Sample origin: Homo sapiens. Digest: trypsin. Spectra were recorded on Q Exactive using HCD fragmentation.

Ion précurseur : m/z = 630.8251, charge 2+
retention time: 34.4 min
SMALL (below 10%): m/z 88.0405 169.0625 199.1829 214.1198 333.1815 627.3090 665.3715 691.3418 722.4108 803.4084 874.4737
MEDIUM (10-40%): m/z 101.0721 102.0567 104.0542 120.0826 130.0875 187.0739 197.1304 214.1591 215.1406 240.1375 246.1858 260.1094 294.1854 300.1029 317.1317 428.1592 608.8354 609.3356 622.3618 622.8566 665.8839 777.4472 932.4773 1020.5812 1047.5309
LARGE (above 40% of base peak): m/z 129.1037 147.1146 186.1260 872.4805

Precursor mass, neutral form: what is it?
1259.636 Da, where the mass equals 2 times (m/z − 1.00728).

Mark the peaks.
88.0405 D immonium
101.0721 Q immonium
102.0567 E immonium
104.0542 M immonium
129.1037 y1-H2O
130.0875 y1-NH3
147.1146 y1
186.1260 a2
214.1198 b2
333.1815 y3
691.3418 y6
932.4773 y8
1047.5309 y9

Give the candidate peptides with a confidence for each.
NVDQLNMLGEK (secure, 99%)

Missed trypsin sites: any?
No, none.